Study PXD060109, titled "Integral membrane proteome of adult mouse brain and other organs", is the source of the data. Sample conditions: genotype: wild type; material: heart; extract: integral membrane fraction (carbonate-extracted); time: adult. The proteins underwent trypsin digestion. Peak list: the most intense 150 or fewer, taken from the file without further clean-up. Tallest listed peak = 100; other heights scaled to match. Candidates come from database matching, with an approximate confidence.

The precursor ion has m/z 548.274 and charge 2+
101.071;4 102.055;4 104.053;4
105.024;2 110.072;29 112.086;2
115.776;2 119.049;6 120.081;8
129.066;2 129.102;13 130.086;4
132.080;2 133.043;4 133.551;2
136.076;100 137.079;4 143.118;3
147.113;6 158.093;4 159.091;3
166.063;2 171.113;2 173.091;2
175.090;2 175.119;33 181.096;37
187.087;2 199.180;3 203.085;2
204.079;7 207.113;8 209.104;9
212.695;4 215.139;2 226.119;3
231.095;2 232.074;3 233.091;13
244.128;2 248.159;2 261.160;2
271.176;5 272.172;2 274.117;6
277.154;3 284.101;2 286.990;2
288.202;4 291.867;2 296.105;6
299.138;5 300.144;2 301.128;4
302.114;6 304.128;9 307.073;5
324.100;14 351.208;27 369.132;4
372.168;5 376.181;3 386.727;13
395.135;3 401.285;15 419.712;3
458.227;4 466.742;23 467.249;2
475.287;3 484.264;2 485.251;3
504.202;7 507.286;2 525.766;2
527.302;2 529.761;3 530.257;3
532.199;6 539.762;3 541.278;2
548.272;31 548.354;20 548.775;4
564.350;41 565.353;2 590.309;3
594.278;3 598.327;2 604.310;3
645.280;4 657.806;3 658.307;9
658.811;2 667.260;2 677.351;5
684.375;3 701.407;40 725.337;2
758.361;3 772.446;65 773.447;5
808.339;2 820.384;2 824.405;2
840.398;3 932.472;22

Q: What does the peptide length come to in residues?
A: 8 residues.

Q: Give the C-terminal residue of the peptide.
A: Arginine, R.

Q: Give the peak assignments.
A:
ion	m/z
H immonium	110.072
R-NH3 immonium	112.086
C(cam) immonium	133.043
Y immonium	136.076
Y immonium+i	137.079
y1-NH3	158.093
y1	175.119
internal-C(cam)A-CO	204.079
internal-AH	209.104
internal-C(cam)A	232.074
y2-NH3	271.176
internal-YL	277.154
y2	288.202
a2	296.105
internal-HY	301.128
b2	324.100
y5²⁺	351.208
internal-C(cam)AH	369.132
internal-AHY	372.168
y6²⁺	386.727
b3	395.135
y3	401.285
y7-NH3²⁺	458.227
y7²⁺	466.742
y7²⁺+i	467.249
internal-AHYL	485.251
a4	504.202
b4	532.199
p-NH3²⁺	539.762
p²⁺	548.272
p²⁺+i	548.775
y4	564.350
y4+i	565.353
y5-NH3	684.375
y5	701.407
y6	772.446
y6+i	773.447
b6	808.339
y7	932.472

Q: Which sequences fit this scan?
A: YC(cam)AHYLIR [0.99]

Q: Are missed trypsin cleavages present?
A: Zero missed sites.

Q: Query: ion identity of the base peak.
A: The ion observed at m/z 136.076 is Y immonium. It represents the immonium ion of tyrosine.

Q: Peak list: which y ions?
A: y1, y2, y3, y4, y5, y6 and y7.